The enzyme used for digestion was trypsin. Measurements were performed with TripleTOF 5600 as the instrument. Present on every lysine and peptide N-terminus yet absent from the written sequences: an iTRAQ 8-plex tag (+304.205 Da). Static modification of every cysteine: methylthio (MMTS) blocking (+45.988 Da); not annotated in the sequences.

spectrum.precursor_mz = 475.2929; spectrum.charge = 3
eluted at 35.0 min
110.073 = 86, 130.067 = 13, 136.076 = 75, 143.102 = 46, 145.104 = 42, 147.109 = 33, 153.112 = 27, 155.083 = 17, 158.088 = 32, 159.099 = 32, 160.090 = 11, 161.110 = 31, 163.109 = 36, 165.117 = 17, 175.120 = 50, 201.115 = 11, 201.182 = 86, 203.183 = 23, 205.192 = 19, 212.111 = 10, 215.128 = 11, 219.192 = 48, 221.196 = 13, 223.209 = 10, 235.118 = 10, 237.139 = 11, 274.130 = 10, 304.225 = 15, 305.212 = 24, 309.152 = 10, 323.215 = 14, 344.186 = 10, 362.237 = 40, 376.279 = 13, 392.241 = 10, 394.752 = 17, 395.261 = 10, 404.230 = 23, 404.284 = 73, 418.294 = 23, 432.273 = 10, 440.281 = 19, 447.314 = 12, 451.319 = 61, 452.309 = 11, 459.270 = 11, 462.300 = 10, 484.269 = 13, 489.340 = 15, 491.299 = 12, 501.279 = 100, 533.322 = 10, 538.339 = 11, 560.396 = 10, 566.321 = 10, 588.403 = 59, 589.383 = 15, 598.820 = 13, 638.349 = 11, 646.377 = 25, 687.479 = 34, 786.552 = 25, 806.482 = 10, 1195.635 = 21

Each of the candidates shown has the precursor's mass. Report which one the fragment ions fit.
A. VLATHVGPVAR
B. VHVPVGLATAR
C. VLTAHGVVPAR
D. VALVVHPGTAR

Answer: D (VALVVHPGTAR). b and y ions matched to peaks: 3 for A, 2 for B, 2 for C and 9 for D.

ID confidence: secure, 99%
What each peak is:
- 501.279: y5
- 110.073: Imm-H
- 404.284: b1
- 588.403: b3
- 175.120: y1
- 687.479: b4
- 786.552: b5
- 404.230: y4
- 376.279: a1
- 638.349: y6
- 462.300: b6^2